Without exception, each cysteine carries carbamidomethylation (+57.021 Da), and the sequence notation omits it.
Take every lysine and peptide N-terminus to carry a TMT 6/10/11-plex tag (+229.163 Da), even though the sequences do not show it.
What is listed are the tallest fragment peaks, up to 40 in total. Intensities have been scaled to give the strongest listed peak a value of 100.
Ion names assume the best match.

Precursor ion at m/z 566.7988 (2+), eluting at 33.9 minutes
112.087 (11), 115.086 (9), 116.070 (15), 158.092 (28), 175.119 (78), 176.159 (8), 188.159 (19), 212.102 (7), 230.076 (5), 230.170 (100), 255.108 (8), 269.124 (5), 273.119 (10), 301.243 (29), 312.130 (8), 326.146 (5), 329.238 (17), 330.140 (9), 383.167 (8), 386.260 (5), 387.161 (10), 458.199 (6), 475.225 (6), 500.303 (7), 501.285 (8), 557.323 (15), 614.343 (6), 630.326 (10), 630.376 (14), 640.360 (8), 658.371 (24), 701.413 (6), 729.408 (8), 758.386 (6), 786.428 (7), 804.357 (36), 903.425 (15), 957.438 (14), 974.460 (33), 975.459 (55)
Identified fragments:
175.119	y1 +R
475.225	y5
804.357	y10
329.238	b1 +V
386.260	b2 +G
500.303	b4 +GG
557.323	b5 +G
658.371	b6 +T
729.408	b7 +A
786.428	b8 +G
158.092	y1-17
273.119	y2-17
330.140	y3-17
387.161	y4-17
458.199	y5-17
640.360	b6-18
301.243	a1
630.376	a6
701.413	a7
230.076	internal-GGD
112.087	immonium R-17
230.170	whole tag
Match: VGGGGTAGGDR
Est. probability: 99%
Alternative assignments: none
Mods: only the fixed ones | Molecular formula: C42[13C]4H78N15[15N]O17 | Intensity explained: 65% | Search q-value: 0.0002 | From protein: Eukaryotic translation initiation factor 3 subunit J (EIF3J, O75822) | Protein positions: 28-38 | Protein's organism: Homo sapiens | Observed mass: 1131.583 Da

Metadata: The sample analysed here came from Homo sapiens. Recorded for this sample: strain: KKU-213; material: biliary tract cancer cells; extract: whole proteome. Proteins were proteolysed with trypsin. Data were collected on Q Exactive.